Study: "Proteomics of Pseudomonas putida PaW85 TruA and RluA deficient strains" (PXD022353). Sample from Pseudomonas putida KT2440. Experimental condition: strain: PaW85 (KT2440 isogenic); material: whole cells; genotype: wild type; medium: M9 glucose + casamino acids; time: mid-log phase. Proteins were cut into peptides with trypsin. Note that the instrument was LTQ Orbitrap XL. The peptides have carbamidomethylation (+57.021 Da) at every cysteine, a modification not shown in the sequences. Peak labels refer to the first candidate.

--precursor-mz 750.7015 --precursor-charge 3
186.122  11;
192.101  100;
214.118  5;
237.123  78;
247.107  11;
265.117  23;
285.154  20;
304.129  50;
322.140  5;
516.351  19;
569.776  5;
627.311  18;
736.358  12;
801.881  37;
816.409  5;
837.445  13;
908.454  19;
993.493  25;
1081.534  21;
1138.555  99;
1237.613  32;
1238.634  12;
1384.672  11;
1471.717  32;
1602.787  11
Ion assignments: {"y4": 516.351, "y9": 1081.534, "y10": 1138.555, "y10²⁺": 569.776, "y11": 1237.613, "y12": 1384.672, "y13": 1471.717, "y13²⁺": 736.358, "y14": 1602.787, "y14²⁺": 801.881, "y16²⁺": 908.454, "y18²⁺": 993.493, "b2": 265.117, "b3": 322.140, "b2-H2O": 247.107, "b3-H2O": 304.129, "a2": 237.123, "internal-NV-CO": 186.122, "internal-NV": 214.118, "internal-GLN": 285.154}
Ranked matches:
1) YTGLNVMSFVGGMDFDKQLK (confidence 99%)
PTMs: none; Molecular formula: C101H156N24O30S2; Mass error: -1.5 ppm; Matched intensity: 78%; Cleavages seen: 10 of 19; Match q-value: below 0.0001; Source protein: ATP-dependent RNA helicase RhlB (rhlB, Q88NB7); Precursor neutral mass: 2249.083 Da